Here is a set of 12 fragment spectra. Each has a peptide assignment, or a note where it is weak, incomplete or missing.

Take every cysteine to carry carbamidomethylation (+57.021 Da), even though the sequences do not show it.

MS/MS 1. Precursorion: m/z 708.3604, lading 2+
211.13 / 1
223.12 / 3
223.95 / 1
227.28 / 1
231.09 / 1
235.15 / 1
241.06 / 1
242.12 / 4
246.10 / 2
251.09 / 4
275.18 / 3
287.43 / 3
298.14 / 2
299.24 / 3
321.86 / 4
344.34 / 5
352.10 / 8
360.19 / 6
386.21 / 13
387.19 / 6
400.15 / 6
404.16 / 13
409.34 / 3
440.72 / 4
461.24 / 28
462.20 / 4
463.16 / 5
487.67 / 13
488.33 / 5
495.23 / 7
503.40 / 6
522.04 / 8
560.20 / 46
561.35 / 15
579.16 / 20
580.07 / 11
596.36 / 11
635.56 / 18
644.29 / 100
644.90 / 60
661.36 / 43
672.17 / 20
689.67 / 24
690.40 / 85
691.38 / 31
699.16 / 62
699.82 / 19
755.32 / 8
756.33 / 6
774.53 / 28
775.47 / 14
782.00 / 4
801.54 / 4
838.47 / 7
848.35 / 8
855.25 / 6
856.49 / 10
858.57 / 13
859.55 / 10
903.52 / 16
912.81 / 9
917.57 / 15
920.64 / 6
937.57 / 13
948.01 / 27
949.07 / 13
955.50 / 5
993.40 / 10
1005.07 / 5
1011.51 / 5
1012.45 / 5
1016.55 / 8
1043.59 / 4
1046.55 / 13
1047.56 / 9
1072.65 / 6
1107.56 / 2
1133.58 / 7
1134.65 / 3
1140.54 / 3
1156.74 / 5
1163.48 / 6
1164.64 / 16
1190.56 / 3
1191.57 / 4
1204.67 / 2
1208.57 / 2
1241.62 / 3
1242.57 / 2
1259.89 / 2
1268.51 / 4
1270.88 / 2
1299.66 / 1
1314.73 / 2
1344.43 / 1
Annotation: 246.10: y2, 360.19: y3, 461.24: y4, 560.20: y5, 661.36: y6, 774.53: y7, 903.52: y8, 1046.55: y9, 1133.58: y10, 1190.56: y11, 755.32: b8, 856.49: b9, 955.50: b10, 1241.62: b13, 635.56: y12-H2O++, 352.10: b5-H2O, 495.23: b6-H2O, 838.47: b9-H2O, 644.29: y12++ or y6-NH3, 699.16: prec-H2O++, 462.20: y4 13C, 561.35: y5 13C, 775.47: y7 13C, 1047.56: y9 13C, 1134.65: y10 13C, 1242.57: b13 13C
Matches:
1. AGPGSE[Methyl]ELTVTNAR: 80%
2. AGPGSEE[Methyl]LTVTNAR: 10%

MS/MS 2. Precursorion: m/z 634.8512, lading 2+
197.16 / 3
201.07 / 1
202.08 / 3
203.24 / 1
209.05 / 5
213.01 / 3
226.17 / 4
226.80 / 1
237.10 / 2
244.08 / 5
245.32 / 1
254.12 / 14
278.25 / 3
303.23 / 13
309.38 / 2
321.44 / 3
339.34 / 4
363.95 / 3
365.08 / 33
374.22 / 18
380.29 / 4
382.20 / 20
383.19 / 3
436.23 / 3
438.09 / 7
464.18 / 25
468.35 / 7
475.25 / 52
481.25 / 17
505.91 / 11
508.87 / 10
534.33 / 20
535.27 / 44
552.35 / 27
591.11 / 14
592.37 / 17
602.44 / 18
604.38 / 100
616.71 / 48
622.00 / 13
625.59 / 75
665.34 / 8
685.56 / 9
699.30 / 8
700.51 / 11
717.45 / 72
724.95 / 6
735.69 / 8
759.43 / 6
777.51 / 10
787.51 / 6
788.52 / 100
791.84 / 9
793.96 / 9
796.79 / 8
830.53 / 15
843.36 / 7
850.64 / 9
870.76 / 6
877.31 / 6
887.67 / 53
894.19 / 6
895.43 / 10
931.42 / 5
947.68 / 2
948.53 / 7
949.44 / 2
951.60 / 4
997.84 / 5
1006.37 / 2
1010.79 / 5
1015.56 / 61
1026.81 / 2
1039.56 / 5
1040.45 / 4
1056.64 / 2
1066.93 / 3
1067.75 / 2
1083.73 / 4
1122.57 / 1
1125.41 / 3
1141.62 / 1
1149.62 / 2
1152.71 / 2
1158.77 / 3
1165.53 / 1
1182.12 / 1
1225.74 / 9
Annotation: 303.23: y2, 374.22: y3, 475.25: y4, 604.38: y5, 717.45: y6, 788.52: y7, 887.67: y8, 1015.56: y9, 254.12: b2, 382.20: b3, 481.25: b4, 552.35: b5, 665.34: b6, 895.43: b8, 237.10: b2-NH3, 464.18: b4-NH3, 534.33: b5-H2O, 535.27: b5-NH3, 777.51: b7-NH3, 948.53: b9-H2O, 226.17: a2, 625.59: prec-H2O++, 383.19: b3 13C
Matches:
1. [Delta:H(2)C(2)]-QVQVALETAQR: 60%

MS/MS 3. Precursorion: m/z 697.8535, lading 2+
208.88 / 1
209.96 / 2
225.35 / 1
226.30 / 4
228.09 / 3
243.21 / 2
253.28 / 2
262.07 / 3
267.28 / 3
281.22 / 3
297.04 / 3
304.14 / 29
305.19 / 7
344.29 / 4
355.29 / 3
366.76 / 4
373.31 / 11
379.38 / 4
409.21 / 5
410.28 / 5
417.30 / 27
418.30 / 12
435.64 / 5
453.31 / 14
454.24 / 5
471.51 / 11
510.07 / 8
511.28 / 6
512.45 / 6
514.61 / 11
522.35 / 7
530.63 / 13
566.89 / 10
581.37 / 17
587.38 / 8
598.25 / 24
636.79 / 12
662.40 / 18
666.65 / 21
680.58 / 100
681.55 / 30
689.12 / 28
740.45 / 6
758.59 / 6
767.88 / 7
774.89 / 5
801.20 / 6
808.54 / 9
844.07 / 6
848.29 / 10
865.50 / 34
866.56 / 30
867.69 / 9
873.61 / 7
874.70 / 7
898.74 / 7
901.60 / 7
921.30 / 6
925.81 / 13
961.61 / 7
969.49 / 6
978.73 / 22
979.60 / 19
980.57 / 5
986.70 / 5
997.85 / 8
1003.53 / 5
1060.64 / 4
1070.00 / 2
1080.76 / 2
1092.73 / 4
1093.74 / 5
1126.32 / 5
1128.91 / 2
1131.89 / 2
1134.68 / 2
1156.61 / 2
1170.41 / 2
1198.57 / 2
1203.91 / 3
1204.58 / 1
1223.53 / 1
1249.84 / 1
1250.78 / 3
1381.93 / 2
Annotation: 262.07: y2, 409.21: y3, 522.35: y4, 808.54: y7, 865.50: y8, 978.73: y9, 304.14: b2, 417.30: b3, 530.63: b4, 587.38: b5, 873.61: b8, 986.70: b9, 961.61: y9-NH3, 512.45: b4-H2O, 969.49: b9-NH3, 689.12: prec-H2O++
Matches:
1. [Delta:H(2)C(2)]-YNILGTNAIM[Oxidation]DK: 90%
Explained intensity: 27% | Cleavages seen: 7 of 11

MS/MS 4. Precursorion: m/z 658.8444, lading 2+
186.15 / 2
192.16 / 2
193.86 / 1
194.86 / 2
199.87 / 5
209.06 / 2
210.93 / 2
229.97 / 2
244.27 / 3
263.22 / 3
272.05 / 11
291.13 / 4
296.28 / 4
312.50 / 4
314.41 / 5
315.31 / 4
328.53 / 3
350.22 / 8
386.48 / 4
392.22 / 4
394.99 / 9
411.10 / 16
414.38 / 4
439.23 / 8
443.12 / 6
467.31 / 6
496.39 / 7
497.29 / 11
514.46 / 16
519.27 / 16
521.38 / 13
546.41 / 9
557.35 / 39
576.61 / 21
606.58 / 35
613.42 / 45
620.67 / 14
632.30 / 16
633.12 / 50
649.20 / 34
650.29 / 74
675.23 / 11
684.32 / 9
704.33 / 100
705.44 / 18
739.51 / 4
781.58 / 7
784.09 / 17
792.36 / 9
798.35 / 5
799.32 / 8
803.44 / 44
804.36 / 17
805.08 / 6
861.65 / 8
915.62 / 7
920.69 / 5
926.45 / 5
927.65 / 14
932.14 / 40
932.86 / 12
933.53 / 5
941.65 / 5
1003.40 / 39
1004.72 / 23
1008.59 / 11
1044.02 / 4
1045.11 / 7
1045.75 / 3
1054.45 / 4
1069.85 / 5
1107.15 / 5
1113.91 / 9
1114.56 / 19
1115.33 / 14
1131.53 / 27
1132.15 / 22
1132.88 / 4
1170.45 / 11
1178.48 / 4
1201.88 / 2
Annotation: 519.27: y4, 633.12: y5, 704.33: y6, 803.44: y7, 932.14: y8, 1003.40: y9, 1131.53: y10, 186.15: b2, 514.46: b5, 613.42: b6, 684.32: b7, 798.35: b8, 926.45: b9, 1170.45: b11, 1114.56: y10-NH3, 557.35: y10-H2O++, 296.28: b3-H2O, 496.39: b5-H2O, 497.29: b5-NH3, 650.29: prec-H2O++, 705.44: y6 13C, 804.36: y7 13C
Matches:
1. GKQAEVANQE[Methyl]TK: 90%
Explained intensity: 55% | Cleavages seen: 9 of 11

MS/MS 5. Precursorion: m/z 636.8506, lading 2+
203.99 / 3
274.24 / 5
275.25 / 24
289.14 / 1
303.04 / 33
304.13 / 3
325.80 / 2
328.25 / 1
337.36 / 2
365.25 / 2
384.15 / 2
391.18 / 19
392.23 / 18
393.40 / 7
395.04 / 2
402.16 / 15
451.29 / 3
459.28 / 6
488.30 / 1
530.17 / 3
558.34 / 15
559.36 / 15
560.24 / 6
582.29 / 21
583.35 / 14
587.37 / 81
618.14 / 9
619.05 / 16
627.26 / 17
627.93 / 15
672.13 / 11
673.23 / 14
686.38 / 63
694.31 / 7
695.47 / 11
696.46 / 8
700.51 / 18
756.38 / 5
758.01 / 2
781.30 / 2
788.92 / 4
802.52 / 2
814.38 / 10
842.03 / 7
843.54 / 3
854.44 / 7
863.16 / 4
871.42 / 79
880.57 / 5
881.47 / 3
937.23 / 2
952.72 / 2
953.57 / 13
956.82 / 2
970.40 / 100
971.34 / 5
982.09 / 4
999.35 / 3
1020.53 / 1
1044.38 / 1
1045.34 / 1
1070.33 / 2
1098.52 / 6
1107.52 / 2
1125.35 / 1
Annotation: 274.24: y2, 587.37: y5, 700.51: y6, 814.38: y7, 871.42: y8, 970.40: y9, 303.04: b2, 402.16: b3, 459.28: b4, 686.38: b6, 999.35: b9, 1098.52: b10, 854.44: y8-NH3, 953.57: y9-NH3, 558.34: y10-H2O++, 384.15: b3-H2O, 275.25: a2, 627.93: prec-H2O++, 971.34: y9 13C
Matches:
1. [Delta:H(2)C(2)]-IYVGNLPTDVR: 85%
Explained intensity: 65% | Cleavages seen: 7 of 10

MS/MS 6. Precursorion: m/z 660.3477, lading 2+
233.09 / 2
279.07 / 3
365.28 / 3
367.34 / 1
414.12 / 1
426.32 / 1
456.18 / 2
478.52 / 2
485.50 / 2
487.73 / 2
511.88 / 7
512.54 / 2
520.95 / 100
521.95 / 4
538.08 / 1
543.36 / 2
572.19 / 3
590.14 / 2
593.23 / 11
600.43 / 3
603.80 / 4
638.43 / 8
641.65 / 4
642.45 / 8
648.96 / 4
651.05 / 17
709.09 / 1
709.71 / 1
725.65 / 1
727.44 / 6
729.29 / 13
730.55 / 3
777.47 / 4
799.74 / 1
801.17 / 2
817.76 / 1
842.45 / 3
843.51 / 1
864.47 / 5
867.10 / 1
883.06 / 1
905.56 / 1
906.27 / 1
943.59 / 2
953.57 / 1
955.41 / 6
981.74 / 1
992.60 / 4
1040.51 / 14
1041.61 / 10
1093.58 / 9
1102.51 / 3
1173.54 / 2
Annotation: 365.28: y3, 593.23: y5, 777.47: y7, 864.47: y8, 992.60: y10, 1093.58: y11, 603.80: y12++, 543.36: b6, 727.44: b8, 842.45: b9, 955.41: b10, 1102.51: b11, 1173.54: b12, 638.43: b7-H2O, 651.05: prec-H2O++, 843.51: b9 13C
Matches:
1. [Acetyl]-AITGASLADIM[Oxidation]AK: 90%
Explained intensity: 30% | Cleavages seen: 10 of 12

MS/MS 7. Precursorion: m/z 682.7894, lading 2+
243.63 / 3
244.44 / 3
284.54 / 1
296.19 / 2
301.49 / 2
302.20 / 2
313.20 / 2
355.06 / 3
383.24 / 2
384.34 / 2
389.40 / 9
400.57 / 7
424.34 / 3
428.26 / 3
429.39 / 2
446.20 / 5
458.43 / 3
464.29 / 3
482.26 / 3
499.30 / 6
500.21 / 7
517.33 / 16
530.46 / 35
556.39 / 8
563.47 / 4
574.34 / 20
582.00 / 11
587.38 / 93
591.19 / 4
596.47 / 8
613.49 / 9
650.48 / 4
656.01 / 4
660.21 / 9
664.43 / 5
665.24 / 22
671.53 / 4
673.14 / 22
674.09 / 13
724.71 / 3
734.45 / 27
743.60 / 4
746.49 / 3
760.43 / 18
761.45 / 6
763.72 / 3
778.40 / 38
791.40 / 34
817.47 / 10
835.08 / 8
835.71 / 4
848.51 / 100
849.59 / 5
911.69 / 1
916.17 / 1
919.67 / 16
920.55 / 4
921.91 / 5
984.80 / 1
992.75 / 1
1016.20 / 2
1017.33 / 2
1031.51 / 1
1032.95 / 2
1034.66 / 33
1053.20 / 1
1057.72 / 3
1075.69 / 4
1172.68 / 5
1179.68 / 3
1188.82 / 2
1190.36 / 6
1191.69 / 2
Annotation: 530.46: y4, 587.38: y5, 734.45: y6, 791.40: y7, 848.51: y8, 919.67: y9, 1034.66: y10, 582.00: y11++, 446.20: b4, 517.33: b5, 574.34: b6, 778.40: b8, 313.20: b3-H2O, 428.26: b4-H2O, 499.30: b5-H2O, 500.21: b5-NH3, 556.39: b6-H2O, 760.43: b8-H2O, 817.47: b9-H2O, 1172.68: b12-H2O, 849.59: y8 13C, 920.55: y9 13C
Matches:
1. DSQDAGGFGPE[Methyl]DR: 80%
2. DSQDAGGFGPED[Methyl]R: 10%

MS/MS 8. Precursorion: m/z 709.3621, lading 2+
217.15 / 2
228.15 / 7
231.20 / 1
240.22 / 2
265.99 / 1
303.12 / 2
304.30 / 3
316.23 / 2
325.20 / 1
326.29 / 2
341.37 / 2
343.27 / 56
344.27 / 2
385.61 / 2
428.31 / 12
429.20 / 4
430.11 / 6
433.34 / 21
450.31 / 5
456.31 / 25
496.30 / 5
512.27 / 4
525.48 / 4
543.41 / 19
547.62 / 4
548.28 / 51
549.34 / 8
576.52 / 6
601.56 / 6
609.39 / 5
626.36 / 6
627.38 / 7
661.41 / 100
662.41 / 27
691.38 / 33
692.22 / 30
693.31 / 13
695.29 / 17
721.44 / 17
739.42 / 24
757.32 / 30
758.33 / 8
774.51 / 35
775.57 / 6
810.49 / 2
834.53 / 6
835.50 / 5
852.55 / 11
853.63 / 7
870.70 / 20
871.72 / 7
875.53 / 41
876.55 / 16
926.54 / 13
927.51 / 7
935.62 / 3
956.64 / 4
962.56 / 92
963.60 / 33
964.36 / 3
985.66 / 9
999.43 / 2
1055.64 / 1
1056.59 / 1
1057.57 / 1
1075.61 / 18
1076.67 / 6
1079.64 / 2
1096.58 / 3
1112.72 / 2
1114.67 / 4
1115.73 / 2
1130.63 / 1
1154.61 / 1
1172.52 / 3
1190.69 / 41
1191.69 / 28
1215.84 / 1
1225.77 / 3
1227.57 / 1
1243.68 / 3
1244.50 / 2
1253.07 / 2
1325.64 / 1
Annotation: 304.30: y2, 433.34: y3, 548.28: y4, 661.41: y5, 774.51: y6, 875.53: y7, 962.56: y8, 1075.61: y9, 1190.69: y10, 228.15: b2, 343.27: b3, 456.31: b4, 543.41: b5, 870.70: b8, 985.66: b9, 1114.67: b10, 1243.68: b11, 325.20: b3-H2O, 525.48: b5-H2O, 626.36: b6-H2O, 627.38: b6-NH3, 739.42: b7-H2O, 852.55: b8-H2O, 1096.58: b10-H2O, 1225.77: b11-H2O, 428.31: a4, 549.34: y4 13C, 662.41: y5 13C, 775.57: y6 13C, 871.72: b8 13C, 876.55: y7 13C, 963.60: y8 13C, 1076.67: y9 13C, 1115.73: b10 13C, 1191.69: y10 13C, 1244.50: b11 13C
Matches:
1. GK[Acetyl]DISTILDEER: 50%
2. [Acetyl]-GKDISTILDEER: 40%

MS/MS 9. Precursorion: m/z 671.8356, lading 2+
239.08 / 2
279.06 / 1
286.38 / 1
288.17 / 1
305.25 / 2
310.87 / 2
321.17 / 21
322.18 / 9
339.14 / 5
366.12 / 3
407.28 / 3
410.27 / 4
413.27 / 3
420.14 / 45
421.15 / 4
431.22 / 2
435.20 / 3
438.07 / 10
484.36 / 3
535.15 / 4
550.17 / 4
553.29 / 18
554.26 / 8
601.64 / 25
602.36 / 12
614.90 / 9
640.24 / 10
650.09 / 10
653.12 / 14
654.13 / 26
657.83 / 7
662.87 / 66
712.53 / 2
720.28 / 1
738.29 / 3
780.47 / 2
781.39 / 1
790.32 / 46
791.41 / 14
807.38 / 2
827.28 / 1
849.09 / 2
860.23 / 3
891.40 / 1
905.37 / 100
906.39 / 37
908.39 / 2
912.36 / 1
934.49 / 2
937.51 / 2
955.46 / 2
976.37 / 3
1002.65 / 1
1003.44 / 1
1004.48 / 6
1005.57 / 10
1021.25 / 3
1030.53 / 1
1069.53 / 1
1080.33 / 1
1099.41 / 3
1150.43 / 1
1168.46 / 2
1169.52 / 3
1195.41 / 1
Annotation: 322.18: y2, 435.20: y3, 790.32: y6, 905.37: y7, 1004.48: y8, 601.64: y10++, 339.14: b4, 438.07: b5, 908.39: b9, 321.17: b4-H2O, 420.14: b5-H2O, 535.15: b6-H2O, 410.27: a5, 553.29: b6 or y9++, 662.87: prec-H2O++, 791.41: y6 13C, 906.39: y7 13C
Matches:
1. [Delta:H(2)C(2)]-GGPTVDPEELFR: 80%

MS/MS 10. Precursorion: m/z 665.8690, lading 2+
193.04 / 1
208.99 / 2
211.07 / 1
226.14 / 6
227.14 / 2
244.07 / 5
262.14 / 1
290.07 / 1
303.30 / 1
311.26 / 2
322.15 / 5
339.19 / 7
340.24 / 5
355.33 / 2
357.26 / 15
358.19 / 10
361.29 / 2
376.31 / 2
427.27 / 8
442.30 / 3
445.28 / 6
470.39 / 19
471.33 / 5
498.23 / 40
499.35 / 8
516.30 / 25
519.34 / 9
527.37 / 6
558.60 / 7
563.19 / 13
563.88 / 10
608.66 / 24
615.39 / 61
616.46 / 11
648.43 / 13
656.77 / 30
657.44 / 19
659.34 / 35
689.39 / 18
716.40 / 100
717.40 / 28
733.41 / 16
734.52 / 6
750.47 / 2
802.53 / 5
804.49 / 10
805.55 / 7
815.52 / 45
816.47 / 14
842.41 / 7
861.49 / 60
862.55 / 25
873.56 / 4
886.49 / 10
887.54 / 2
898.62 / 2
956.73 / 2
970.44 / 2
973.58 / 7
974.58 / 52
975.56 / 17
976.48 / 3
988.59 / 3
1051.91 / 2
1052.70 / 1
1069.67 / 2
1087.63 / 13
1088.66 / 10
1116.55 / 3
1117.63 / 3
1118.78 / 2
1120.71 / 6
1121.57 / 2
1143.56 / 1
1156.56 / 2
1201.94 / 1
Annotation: 376.31: y3, 519.34: y4, 733.41: y6, 804.49: y7, 861.49: y8, 974.58: y9, 1087.63: y10, 608.66: y11++, 357.26: b3, 470.39: b4, 527.37: b5, 615.39: y5-NH3, 716.40: y6-NH3, 226.14: b2-H2O, 339.19: b3-H2O, 442.30: a4, 656.77: prec-H2O++, 471.33: b4 13C, 616.46: y5-NH3 13C, 717.40: y6-NH3 13C, 734.52: y6 13C, 805.55: y7 13C, 862.55: y8 13C, 975.56: y9 13C, 1088.66: y10 13C
Matches:
1. DKILGATIE[Methyl]NSR: 90%
Explained intensity: 59% | Cleavages seen: 8 of 11

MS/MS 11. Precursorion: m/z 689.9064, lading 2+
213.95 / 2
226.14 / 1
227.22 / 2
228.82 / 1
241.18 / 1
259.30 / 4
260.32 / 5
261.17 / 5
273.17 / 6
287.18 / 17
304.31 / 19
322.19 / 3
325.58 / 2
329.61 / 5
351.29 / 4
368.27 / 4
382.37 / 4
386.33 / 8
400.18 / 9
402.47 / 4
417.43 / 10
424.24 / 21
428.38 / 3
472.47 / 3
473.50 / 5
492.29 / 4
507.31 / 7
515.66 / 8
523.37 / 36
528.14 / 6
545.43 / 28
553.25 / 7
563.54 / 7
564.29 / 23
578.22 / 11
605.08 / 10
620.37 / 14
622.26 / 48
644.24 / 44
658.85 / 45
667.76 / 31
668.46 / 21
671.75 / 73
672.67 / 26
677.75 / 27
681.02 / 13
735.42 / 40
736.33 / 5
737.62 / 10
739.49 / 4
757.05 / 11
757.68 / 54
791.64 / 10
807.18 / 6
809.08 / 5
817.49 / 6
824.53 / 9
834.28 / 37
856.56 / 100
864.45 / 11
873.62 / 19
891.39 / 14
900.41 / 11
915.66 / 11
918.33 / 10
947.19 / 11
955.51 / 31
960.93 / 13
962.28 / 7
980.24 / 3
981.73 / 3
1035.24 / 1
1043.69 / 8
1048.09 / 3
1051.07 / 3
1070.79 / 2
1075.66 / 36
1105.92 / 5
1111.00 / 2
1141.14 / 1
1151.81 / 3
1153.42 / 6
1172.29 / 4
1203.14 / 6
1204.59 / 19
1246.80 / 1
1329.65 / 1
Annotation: 304.31: y2, 417.43: y3, 545.43: y4, 644.24: y5, 757.68: y6, 856.56: y7, 955.51: y8, 1151.81: y10, 605.08: y11++, 424.24: b5, 523.37: b6, 622.26: b7, 735.42: b8, 834.28: b9, 1075.66: b11, 1204.59: b12, 287.18: y2-NH3, 400.18: y3-NH3, 739.49: y6-H2O, 681.02: prec-H2O++, 736.33: b8 13C
Matches:
1. [Delta:H(2)C(2)]-SGGPVVVLVQLER: 90%
Explained intensity: 50% | Cleavages seen: 10 of 12

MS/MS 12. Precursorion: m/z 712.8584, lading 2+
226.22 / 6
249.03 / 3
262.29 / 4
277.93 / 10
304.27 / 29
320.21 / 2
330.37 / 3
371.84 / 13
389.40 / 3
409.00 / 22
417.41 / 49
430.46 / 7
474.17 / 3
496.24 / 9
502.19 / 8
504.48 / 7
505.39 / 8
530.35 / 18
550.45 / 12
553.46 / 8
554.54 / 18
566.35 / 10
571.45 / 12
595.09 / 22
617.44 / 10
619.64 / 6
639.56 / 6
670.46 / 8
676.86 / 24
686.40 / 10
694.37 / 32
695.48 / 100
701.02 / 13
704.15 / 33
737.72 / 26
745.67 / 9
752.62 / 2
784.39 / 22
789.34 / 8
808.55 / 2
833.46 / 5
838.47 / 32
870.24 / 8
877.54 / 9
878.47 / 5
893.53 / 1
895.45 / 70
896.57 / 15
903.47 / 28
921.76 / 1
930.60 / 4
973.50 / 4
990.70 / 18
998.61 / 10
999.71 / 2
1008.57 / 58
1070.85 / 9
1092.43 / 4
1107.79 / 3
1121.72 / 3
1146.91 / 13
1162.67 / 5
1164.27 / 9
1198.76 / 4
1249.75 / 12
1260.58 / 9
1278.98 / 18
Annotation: 262.29: y2, 409.00: y3, 838.47: y7, 895.45: y8, 1008.57: y9, 1121.72: y10, 304.27: b2, 417.41: b3, 530.35: b4, 903.47: b8, 877.54: y8-H2O, 670.46: b6-H2O, 784.39: b7-H2O, 998.61: b9-H2O, 1260.58: b11-H2O, 389.40: a3, 704.15: prec-H2O++, 896.57: y8 13C
Matches:
1. [Delta:H(2)C(2)]-YNILGTNTIM[Oxidation]DK: 90%
Explained intensity: 44% | Cleavages seen: 7 of 11

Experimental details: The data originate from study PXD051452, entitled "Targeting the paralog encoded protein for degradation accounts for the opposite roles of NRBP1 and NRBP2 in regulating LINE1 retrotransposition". Species of origin: Homo sapiens. The proteins were cleaved with trypsin. Fragment masses are of low resolution, good to about 0.5 m/z.